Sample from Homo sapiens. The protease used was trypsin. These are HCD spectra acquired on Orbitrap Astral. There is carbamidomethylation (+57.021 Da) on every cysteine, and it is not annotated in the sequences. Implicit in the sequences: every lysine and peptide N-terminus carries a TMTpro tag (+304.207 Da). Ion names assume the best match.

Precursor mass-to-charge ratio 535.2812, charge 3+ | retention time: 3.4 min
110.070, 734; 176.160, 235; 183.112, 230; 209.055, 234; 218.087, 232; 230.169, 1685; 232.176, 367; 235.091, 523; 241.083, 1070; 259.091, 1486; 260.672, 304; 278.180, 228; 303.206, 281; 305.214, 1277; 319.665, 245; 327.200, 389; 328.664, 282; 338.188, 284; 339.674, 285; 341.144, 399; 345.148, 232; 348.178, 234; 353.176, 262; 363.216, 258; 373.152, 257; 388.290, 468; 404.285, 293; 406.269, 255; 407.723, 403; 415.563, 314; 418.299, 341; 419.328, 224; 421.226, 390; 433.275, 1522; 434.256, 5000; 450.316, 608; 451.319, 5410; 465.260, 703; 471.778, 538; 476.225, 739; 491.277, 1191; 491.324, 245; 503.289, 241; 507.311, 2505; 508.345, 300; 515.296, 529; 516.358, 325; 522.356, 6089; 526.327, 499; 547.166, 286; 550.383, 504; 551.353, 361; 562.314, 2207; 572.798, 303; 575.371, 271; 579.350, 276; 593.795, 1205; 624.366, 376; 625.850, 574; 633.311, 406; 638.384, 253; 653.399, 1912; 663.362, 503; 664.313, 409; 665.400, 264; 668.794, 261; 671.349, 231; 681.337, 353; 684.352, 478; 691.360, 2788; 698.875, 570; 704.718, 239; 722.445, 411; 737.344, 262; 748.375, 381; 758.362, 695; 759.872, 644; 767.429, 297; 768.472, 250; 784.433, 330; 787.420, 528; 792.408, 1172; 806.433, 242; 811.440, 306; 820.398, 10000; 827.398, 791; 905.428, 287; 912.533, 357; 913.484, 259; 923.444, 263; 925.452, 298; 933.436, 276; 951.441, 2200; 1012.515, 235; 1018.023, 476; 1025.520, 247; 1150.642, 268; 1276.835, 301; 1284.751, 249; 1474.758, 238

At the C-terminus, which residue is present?
Residue: lysine (K).

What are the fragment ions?
820.398: b4
522.356: y2
451.319: y1
691.360: b3
562.314: b2
951.441: b5
653.399: y3
433.275: b1
259.091: EE internal
305.214: cleaved tag
792.408: a4
241.083: EE-H2O internal
663.362: a3
327.200: y3^2
784.433: y4
933.436: b5-H2O
923.444: a5
913.484: y5
348.178: y6^3

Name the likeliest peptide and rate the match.
1) QEEEMMAK [very strong, 99%]